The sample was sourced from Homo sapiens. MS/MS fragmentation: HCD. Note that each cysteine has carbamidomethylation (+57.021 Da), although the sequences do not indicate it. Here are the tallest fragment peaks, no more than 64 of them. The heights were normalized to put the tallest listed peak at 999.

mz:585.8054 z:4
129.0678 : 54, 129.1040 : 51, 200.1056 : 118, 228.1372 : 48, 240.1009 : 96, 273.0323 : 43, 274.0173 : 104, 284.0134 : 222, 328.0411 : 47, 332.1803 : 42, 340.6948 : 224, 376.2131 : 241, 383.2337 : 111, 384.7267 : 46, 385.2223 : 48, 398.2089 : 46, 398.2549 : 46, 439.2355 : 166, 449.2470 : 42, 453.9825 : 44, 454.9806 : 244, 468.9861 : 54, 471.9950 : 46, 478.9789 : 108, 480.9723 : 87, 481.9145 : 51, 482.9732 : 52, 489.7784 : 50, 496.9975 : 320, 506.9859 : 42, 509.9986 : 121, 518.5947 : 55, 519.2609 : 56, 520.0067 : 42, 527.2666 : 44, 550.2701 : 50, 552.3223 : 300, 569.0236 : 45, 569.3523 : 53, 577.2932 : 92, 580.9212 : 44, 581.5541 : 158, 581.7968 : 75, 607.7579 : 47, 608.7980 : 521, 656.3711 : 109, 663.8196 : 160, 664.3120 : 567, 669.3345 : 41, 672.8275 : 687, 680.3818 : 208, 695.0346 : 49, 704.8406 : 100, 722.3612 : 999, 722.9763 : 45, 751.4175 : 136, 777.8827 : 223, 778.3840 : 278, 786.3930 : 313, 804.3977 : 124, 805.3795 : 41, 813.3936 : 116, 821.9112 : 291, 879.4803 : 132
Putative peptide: KEKALQAQVQYQQQHEQQK
Probability correct: 90%
PTMs: none
Elemental formula: C100H162N32O33
Intensity explained: 52%
Bonds covered: 8 of 18
Peak annotations: [(669.3345, "y5"), (527.2666, "y8^2 +QQQ"), (608.7980, "y9^2 +Y"), (672.8275, "y10^2 +Q"), (722.3612, "y11^2 +V"), (481.9145, "y11^3"), (786.3930, "y12^2 +Q"), (821.9112, "y13^2 +A"), (695.0346, "y17^3"), (129.1040, "y1-H2O"), (385.2223, "y3-H2O"), (663.8196, "y10-H2O^2"), (664.3120, "y10-NH3^2"), (777.8827, "y12-NH3^2"), (813.3936, "y13-NH3^2"), (581.5541, "prec-NH3^4"), (200.1056, "internal QA"), (228.1372, "internal QV"), (519.2609, "internal QVQY"), (778.3840, "y12-NH3^2 M+1")]